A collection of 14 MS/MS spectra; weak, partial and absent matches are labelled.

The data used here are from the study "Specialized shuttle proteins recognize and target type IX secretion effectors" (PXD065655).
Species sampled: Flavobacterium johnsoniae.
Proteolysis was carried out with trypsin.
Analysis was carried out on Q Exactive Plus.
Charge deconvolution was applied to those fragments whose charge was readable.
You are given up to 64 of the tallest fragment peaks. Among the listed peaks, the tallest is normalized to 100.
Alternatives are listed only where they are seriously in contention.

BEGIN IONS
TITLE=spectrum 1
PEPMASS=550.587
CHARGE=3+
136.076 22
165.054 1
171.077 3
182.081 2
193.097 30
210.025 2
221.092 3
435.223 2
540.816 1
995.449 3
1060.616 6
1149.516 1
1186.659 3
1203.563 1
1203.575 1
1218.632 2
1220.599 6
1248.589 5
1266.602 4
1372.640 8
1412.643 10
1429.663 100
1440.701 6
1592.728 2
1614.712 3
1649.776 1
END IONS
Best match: unknown

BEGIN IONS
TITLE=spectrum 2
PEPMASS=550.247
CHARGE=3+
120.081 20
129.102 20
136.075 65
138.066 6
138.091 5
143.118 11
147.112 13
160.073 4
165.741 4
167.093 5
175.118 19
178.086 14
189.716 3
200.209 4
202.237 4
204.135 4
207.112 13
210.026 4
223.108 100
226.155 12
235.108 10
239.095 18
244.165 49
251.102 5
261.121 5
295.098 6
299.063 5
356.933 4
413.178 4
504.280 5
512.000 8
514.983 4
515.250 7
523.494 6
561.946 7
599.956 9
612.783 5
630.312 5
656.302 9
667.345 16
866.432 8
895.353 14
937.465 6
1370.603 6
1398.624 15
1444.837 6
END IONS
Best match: SYSSH[+57.0215]TFDYPYPK, low, 40%; or SYSSHTFD[+57.0215]YPYPK, very low, 35%; or other, very low, 25%
The peaks do not settle the modification site.
Fragment annotation for the leading candidate:
- immonium F, 120.08
- y1-H2O, 129.10
- immonium Y, 136.08
- y1, 147.11
- a2, 223.11
- y2-H2O, 226.16
- y2, 244.17
- b2, 251.10
- internal YP, 261.12
- y4, 504.28
- y9^2, 612.78
- y10^2, 656.30
- y5, 667.35
- y11, 1398.62

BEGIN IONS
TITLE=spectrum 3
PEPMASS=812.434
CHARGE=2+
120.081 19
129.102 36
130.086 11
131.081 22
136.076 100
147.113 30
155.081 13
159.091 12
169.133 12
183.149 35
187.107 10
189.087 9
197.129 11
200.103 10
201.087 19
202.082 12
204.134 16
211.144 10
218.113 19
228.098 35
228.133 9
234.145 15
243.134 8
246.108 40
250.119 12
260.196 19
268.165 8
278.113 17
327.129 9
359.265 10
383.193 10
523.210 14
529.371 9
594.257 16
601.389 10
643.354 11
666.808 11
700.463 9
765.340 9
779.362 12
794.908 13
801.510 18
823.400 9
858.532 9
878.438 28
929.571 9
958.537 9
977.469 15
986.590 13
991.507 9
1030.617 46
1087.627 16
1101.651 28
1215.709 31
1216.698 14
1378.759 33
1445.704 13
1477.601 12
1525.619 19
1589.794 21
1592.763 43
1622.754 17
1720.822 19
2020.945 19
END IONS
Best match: [+57.0215]-TSYNATQTVEIVLK, moderate, 70%; or other, very low, 30%
Fragment annotation:
- y1-H2O, 129.10
- y1-NH3, 130.09
- a1, 131.08
- immonium Y, 136.08
- y1, 147.11
- a2, 218.11
- b2-H2O, 228.10
- internal EI, 243.13
- b2, 246.11
- internal YN-CO, 250.12
- y2, 260.20
- internal YN, 278.11
- y3, 359.27
- b4, 523.21
- b5, 594.26
- y5, 601.39
- y6, 700.46
- y7, 801.51
- y8, 929.57
- y9, 1030.62
- y10, 1101.65
- y11, 1215.71
- y12, 1378.76

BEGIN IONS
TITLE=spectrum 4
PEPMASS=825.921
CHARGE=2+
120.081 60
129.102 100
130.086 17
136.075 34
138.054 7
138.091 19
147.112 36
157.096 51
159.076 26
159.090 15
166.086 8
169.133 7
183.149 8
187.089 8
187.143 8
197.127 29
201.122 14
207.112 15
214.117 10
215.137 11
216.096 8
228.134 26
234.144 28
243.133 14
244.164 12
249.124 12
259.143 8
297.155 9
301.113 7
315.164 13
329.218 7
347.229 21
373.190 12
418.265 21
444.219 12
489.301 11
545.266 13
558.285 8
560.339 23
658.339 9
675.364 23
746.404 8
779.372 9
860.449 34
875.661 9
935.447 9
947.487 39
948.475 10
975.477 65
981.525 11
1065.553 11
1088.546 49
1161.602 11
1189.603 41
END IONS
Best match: GVASFTLS[+27.9949]NADAAALSK, high, 90%
Formula: C71H115N19O26; Monoisotopic mass: 1649.8261 Da; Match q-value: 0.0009; Species: Flavobacterium johnsoniae; Order not fixed by the main ion series: G1-V2
Fragment annotation:
- immonium F, 120.08
- a2, 129.10
- y1-NH3, 130.09
- y1, 147.11
- b2, 157.10
- internal AS, 159.08
- internal TL-CO, 187.14
- internal TL-H2O, 197.13
- internal LS, 201.12
- internal AAA, 214.12
- internal TL, 215.14
- b3, 228.13
- y2, 234.14
- internal FT, 249.12
- b4-H2O, 297.16
- internal S[+27.9949]NA, 301.11
- b4, 315.16
- y3-H2O, 329.22
- y3, 347.23
- y4, 418.27
- b5-H2O, 444.22
- y5, 489.30
- b6-H2O, 545.27
- y6, 560.34
- y7-NH3, 658.34
- y7, 675.36
- y8, 746.40
- y9, 860.45
- y10, 975.48
- y11, 1088.55
- y12, 1189.60

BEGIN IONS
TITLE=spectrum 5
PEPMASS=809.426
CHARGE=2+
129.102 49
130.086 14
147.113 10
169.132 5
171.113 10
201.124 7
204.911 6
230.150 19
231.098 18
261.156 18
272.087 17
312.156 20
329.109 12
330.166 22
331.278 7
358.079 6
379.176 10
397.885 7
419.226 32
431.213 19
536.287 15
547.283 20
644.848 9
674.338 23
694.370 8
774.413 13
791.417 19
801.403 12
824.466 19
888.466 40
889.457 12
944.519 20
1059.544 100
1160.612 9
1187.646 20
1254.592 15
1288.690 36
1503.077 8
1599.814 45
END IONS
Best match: [+27.9949]-TTVTKDGLNLQGTNK, moderate, 70%; or T[+27.9949]TVTKDGLNLQGTNK, very low, 10%; or TT[+27.9949]VTKDGLNLQGTNK, very low, 10%
The peaks do not settle the modification site.
Species: Flavobacterium johnsoniae
Fragment annotation for the leading candidate:
- y1-H2O, 129.10
- y1-NH3, 130.09
- y1, 147.11
- internal GL, 171.11
- internal TV, 201.12
- internal TK, 230.15
- b2, 231.10
- y2, 261.16
- b3-H2O, 312.16
- b3, 330.17
- y4, 419.23
- b4, 431.21
- b10^2, 536.29
- y5, 547.28
- y12^2, 644.85
- b6, 674.34
- y7, 774.41
- y9, 944.52
- y10, 1059.54
- y11, 1187.65
- y12, 1288.69

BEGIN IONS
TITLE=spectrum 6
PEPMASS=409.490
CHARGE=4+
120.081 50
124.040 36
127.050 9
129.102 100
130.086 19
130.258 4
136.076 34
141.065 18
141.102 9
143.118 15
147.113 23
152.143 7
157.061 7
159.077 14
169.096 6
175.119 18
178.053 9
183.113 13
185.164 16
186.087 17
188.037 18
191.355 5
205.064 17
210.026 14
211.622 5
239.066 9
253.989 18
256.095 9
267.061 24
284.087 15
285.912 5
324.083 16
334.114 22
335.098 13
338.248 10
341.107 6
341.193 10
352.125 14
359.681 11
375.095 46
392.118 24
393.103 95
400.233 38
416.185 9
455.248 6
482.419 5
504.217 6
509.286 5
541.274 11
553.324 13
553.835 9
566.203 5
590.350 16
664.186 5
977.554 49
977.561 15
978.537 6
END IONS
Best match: GM[+15.9949]VIIKPGSVKPH[+57.0215]AK, very low, 35%; or other, moderate, 65%
Fragment annotation:
- y1-H2O, 129.10
- y1-NH3, 130.09
- b2-CH4SO, 141.07
- y1, 147.11
- b2, 205.06
- y4, 509.29
- y10^2, 553.32
- y9, 977.55

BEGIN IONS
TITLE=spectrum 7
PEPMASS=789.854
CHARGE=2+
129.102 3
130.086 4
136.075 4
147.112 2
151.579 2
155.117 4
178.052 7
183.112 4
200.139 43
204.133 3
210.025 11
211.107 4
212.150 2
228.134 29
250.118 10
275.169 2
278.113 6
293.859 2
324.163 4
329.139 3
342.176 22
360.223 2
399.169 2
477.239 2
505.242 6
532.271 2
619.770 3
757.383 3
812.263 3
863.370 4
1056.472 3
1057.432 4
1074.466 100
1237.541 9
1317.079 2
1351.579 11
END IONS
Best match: NINYPNDSED[+57.0215]NVK, moderate, 70%; or other, very low, 30%
Fragment annotation:
- y1-H2O, 129.10
- y1-NH3, 130.09
- immonium Y, 136.08
- y1, 147.11
- a2, 200.14
- b2-NH3, 211.11
- b2, 228.13
- internal NY-CO, 250.12
- internal NY, 278.11
- b3-H2O, 324.16
- b3, 342.18
- y3, 360.22
- b4, 505.24
- y4, 532.27
- y7, 863.37
- y9-NH3, 1057.43
- y9, 1074.47
- y10, 1237.54
- y11, 1351.58

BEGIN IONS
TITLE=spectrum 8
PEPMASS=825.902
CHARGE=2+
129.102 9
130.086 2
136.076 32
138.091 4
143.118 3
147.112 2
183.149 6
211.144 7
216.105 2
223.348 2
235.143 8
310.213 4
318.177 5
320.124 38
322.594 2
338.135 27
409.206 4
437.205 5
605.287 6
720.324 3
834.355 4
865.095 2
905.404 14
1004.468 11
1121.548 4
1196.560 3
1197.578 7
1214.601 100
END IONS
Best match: SSYVPLVANDSAE[+57.0215]NK, low, 45%; or other, low, 55%
Fragment annotation:
- y1-H2O, 129.10
- y1-NH3, 130.09
- immonium Y, 136.08
- y1, 147.11
- internal PL-CO, 183.15
- internal PL, 211.14
- internal VPL, 310.21
- b3-H2O, 320.12
- b3, 338.14
- a4, 409.21
- b4, 437.21
- y5, 605.29
- y6, 720.32
- y7, 834.36
- y8, 905.40
- y9, 1004.47
- y11-NH3, 1197.58
- y11, 1214.60

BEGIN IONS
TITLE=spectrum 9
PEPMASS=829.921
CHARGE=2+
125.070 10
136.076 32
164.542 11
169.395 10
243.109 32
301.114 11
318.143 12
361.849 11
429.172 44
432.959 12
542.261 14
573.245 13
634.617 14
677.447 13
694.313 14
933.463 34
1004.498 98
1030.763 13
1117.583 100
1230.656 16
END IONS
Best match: DANQILAGNITE[+57.0215]NTK, very low, 35%; or other, moderate, 65%
Fragment annotation:
- internal NQ, 243.11
- b3, 301.11
- b4, 429.17
- b5, 542.26
- y8, 933.46
- y9, 1004.50
- y10, 1117.58
- y11, 1230.66

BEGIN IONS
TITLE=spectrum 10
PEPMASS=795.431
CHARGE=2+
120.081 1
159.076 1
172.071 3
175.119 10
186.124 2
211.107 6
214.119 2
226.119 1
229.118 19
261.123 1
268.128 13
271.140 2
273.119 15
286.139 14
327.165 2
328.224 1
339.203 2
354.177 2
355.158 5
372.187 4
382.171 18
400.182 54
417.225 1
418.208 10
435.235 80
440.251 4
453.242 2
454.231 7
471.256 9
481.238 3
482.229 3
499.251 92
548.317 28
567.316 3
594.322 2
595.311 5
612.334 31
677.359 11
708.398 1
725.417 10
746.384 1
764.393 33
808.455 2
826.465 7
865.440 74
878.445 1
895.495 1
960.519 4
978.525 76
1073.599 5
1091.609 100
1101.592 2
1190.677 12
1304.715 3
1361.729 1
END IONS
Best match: [+27.9949]-VTGNVLLTSEIPYR, low, 45%; or VT[+27.9949]GNVLLTSEIPYR, low, 40%; or other, very low, 15%
The peaks do not settle the modification site.
Fragment annotation for the leading candidate:
- internal TG, 159.08
- internal GN, 172.07
- y1, 175.12
- internal NV-CO, 186.12
- b2-H2O, 211.11
- internal NV, 214.12
- b2, 229.12
- internal PY, 261.12
- b3-H2O, 268.13
- internal GNV, 271.14
- internal TGN, 273.12
- b3, 286.14
- internal LLT, 328.22
- a4, 372.19
- b4-H2O, 382.17
- b4, 400.18
- y3-H2O, 417.23
- y3-NH3, 418.21
- y3, 435.24
- a5, 471.26
- b5-H2O, 481.24
- b5-NH3, 482.23
- b5, 499.25
- y4, 548.32
- b6-H2O, 594.32
- b6-NH3, 595.31
- b6, 612.33
- y5, 677.36
- b7-NH3, 708.40
- b7, 725.42
- y6-H2O, 746.38
- y6, 764.39
- b8-H2O, 808.46
- b8, 826.47
- y7, 865.44
- b9-H2O, 895.50
- y8-H2O, 960.52
- y8, 978.53
- y9-H2O, 1073.60
- y9, 1091.61
- y10, 1190.68
- y11, 1304.72
- y12, 1361.73

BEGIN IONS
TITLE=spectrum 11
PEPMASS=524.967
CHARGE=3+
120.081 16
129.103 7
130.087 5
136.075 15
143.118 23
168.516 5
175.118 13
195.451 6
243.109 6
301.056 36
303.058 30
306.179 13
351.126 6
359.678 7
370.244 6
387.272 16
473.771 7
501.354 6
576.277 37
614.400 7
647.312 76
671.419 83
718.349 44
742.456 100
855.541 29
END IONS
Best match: [+57.0215]-IYGGQAAIAGNIIVR, moderate, 75%; or other, very low, 25%
Fragment annotation:
- immonium Y, 136.08
- a1, 143.12
- y1, 175.12
- internal GGQ, 243.11
- a2, 306.18
- y3-NH3, 370.24
- y3, 387.27
- b5, 576.28
- y5, 614.40
- b6, 647.31
- y6, 671.42
- b7, 718.35
- y7, 742.46
- y8, 855.54

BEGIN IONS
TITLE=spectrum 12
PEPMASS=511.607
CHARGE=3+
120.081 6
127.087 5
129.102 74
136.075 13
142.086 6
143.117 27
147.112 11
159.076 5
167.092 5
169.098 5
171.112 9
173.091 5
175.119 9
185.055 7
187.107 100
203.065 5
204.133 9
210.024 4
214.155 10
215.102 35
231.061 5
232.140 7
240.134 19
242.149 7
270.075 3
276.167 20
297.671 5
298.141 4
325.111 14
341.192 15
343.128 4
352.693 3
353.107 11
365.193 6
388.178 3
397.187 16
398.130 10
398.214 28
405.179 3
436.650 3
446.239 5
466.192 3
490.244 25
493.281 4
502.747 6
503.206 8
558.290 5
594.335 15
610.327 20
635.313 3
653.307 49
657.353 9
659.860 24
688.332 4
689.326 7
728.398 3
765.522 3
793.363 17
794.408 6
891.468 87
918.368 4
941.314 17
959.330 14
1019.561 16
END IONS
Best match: DVVAEKPAEPVH[+57.0215]GK, moderate, 70%; or other, very low, 30%
Fragment annotation:
- y1-H2O, 129.10
- internal VA-CO, 143.12
- y1, 147.11
- internal PA, 169.10
- internal VA, 171.11
- a2, 187.11
- y2, 204.13
- b2, 215.10
- y5^2, 297.67
- internal PAE, 298.14
- y3, 398.21
- y8^2, 446.24
- y5, 594.34
- y11^2, 610.33
- y12^2, 659.86
- y7, 794.41
- y8, 891.47
- y9, 1019.56

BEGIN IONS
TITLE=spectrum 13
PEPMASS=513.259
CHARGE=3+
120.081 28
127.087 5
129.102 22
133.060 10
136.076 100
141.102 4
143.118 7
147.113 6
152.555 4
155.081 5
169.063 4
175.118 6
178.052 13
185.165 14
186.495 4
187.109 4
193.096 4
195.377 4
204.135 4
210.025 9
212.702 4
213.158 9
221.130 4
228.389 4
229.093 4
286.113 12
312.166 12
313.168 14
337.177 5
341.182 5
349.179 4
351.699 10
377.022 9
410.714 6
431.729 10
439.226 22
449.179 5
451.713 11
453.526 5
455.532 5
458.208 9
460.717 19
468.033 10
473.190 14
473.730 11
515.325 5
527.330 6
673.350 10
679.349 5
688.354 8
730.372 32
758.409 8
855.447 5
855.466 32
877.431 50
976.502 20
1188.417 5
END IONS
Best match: YGNNIVFGPD[+57.0215]KEK, very low, 35%; or YGNNIVFGPDKE[+57.0215]K, very low, 25%; or YGNNIVFGPDK[+57.0215]EK, very low, 10%; or other, very low, 30%
The peaks do not settle the modification site.
Fragment annotation for the leading candidate:
- immonium F, 120.08
- internal GP-CO, 127.09
- y1-H2O, 129.10
- immonium Y, 136.08
- y1, 147.11
- internal GP, 155.08
- internal IV-CO, 185.17
- a2, 193.10
- internal IV, 213.16
- internal NN, 229.09
- internal GNN, 286.11
- y5^2, 337.18
- y7^2, 439.23
- b4, 449.18
- y5, 673.35
- y12-NH3^2, 679.35
- y6, 730.37
- y7, 877.43
- y8, 976.50

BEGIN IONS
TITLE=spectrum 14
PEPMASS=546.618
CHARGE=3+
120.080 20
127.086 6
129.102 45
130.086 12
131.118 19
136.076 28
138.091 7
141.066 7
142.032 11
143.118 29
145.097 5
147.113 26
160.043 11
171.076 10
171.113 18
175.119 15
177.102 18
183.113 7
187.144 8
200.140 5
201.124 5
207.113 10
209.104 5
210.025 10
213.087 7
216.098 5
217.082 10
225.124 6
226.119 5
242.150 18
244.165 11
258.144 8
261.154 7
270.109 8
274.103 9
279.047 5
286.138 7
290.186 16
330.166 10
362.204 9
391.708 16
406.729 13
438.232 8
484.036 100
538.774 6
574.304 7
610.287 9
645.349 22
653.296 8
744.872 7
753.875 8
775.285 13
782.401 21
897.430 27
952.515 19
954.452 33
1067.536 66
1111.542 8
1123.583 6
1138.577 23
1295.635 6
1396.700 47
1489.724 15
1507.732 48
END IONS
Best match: IQTDLISEKD[+57.0215]YQK, moderate, 70%; or other, very low, 30%
Fragment annotation:
- y1-H2O, 129.10
- y1-NH3, 130.09
- immonium Y, 136.08
- y2^2, 138.09
- y1, 147.11
- b2-NH3, 225.12
- b2, 242.15
- y2-NH3, 258.14
- internal TDL, 330.17
- y3, 438.23
- y4, 610.29
- y12-H2O^2, 753.88
- y7, 954.45
- y8, 1067.54
- y10, 1295.64
- y11, 1396.70
- y12-NH3, 1507.73